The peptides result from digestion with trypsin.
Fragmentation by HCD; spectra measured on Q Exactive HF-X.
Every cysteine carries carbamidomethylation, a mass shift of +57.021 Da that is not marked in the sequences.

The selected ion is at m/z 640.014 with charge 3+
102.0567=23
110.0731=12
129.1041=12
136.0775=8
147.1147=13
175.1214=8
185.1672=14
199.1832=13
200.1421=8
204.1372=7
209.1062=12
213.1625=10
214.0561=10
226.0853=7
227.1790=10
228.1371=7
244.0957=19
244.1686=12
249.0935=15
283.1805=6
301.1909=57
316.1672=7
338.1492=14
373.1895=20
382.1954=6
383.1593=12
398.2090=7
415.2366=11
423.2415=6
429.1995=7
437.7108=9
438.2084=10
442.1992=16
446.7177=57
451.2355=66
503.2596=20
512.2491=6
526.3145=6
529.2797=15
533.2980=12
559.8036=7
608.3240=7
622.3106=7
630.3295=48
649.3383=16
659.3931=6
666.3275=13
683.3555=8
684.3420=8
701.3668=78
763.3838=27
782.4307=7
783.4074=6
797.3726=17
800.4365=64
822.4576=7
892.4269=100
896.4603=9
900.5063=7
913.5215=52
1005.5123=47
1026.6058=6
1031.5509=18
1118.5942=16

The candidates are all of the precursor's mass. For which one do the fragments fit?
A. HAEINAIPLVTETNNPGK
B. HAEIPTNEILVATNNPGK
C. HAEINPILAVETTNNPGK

Best fit: B

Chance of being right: 99%
Peak assignments:
m/z 102.0567: immonium E
m/z 110.0731: immonium H
m/z 129.1041: y1-H2O+
m/z 147.1147: y1+
m/z 185.1672: internal-LV-CO
m/z 199.1832: internal-IL-CO
m/z 204.1372: y2+
m/z 209.1062: b2+
m/z 213.1625: internal-LV
m/z 226.0853: internal-NE-H2O
m/z 227.1790: internal-IL
m/z 244.0957: internal-NE
m/z 283.1805: y3-H2O+
m/z 301.1909: y3+
m/z 316.1672: b6-H2O++
m/z 338.1492: b3+
m/z 373.1895: b7-H2O++
m/z 382.1954: b7++
m/z 398.2090: y4-NH3+
m/z 415.2366: y4+
m/z 423.2415: a4+
m/z 437.7108: b8-H2O++
m/z 438.2084: b8-NH3++
m/z 442.1992: internal-PTNE
m/z 446.7177: b8++
m/z 451.2355: b4+
m/z 503.2596: b9++
m/z 512.2491: y5-NH3+
m/z 529.2797: y5+
m/z 559.8036: b10++
m/z 630.3295: y6+
m/z 649.3383: b6+
m/z 683.3555: y7-H2O+
m/z 684.3420: y7-NH3+
m/z 701.3668: y7+
m/z 763.3838: b7+
m/z 782.4307: y8-H2O+
m/z 783.4074: y8-NH3+
m/z 800.4365: y8+
m/z 892.4269: b8+
m/z 913.5215: y9+
m/z 1005.5123: b9+
m/z 1026.6058: y10+
m/z 1118.5942: b10+